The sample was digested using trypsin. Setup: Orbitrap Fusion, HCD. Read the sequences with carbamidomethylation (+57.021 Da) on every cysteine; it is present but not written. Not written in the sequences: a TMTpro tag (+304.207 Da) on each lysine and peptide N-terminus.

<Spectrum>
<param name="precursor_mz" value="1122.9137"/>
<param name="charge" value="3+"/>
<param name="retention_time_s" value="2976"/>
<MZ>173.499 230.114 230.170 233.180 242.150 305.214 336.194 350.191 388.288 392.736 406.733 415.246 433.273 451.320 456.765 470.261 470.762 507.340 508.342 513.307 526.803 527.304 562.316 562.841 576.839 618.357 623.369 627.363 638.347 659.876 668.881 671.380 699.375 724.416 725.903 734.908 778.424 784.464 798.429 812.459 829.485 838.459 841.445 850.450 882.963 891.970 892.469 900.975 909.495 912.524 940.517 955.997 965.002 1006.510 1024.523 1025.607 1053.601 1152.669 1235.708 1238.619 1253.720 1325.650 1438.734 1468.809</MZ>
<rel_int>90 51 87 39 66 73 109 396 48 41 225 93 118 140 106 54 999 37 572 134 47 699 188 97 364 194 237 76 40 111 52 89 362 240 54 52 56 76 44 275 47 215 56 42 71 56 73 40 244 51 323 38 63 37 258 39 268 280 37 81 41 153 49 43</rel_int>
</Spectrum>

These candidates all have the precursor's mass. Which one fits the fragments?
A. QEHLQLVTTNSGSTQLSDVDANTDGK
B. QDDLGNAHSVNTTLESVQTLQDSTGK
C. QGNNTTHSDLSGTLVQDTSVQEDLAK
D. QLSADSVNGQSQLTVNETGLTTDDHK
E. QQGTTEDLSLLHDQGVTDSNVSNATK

Choice A (QEHLQLVTTNSGSTQLSDVDANTDGK).

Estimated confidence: high
Ion assignments: 230.114: internal-TQ, 242.150: internal-LQ, 305.214: whole tag, 350.191: b3^2+, 406.733: b4^2+, 433.273: b1, 451.320: y1, 470.762: b5^2+, 508.342: y2, 527.304: b6^2+, 562.316: b2, 576.839: b7^2+, 618.357: b8-H2O^2+, 623.369: y3, 627.363: b8^2+, 668.881: b9-H2O^2+, 671.380: a3, 699.375: b3, 724.416: y4, 725.903: b10-H2O^2+, 734.908: b10^2+, 778.424: b11^2+, 784.464: a4, 812.459: b4, 838.459: y5, 841.445: b13-H2O^2+, 850.450: b13^2+, 891.970: b14-H2O^2+, 892.469: y6-NH3, 900.975: b14^2+, 909.495: y6, 912.524: a5, 940.517: b5, 955.997: b15-H2O^2+, 965.002: b15^2+, 1006.510: y7-H2O, 1024.523: y7, 1025.607: a6, 1053.601: b6, 1152.669: b7, 1235.708: b8-H2O, 1238.619: y9, 1253.720: b8, 1325.650: y10, 1438.734: y11, 1468.809: b10